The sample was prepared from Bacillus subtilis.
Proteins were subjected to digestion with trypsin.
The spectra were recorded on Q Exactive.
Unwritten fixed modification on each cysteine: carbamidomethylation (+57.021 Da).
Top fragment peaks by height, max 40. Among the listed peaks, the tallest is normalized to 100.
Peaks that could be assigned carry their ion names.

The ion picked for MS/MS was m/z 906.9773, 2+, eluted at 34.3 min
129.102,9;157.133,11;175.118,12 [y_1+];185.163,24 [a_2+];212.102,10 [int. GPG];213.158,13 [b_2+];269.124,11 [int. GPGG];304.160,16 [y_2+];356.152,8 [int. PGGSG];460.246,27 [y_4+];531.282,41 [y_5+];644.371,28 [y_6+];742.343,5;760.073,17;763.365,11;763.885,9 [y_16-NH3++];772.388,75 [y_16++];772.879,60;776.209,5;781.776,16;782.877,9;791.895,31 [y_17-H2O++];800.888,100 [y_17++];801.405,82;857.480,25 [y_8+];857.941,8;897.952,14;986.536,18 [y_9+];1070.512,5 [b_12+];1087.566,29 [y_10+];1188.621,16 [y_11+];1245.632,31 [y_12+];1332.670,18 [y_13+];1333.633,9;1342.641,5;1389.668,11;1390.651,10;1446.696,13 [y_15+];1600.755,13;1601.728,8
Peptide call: VLGPGGSGTTENVIAGVER - secure
PTMs: none; Molecular formula: C76H129N23O28; Calculated mass: 1811.9377 Da; Backbone bonds with an ion: 15 of 18; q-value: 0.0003; Species: Bacillus subtilis; Observed mass: 1811.940 Da; Order not shown by the fragments: V1-L2, G16-V17